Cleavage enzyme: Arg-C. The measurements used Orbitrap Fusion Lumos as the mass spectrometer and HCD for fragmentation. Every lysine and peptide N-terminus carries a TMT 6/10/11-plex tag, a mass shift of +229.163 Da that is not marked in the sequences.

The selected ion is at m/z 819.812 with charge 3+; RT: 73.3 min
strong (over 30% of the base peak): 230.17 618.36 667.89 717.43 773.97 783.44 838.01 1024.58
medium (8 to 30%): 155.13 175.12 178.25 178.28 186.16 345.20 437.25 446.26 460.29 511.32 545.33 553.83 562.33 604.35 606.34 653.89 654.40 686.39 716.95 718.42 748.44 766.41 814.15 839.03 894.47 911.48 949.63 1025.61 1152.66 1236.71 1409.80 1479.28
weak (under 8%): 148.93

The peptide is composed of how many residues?
18 residues long.

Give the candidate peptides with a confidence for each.
DTVKFGEVVLQPPELTAR (0.99)

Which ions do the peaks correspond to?
ion	m/z
y1	175.12
y4	460.29
y6	686.39
y7	783.44
y8	911.48
y9	1024.58
y10(2+)	562.33
b1	345.20
b6(2+)	553.83
b7(2+)	618.36
b8(2+)	667.89
b9(2+)	717.43
b10(2+)	773.97
b11(2+)	838.01
y7-NH3	766.41
y8-NH3	894.47
b6-NH3(2+)	545.33
precursor-NH3(3+)	814.15
int PPEL	437.25
tag ion	230.17

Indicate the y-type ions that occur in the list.
y1, y4, y6, y7, y8, y9 and y10.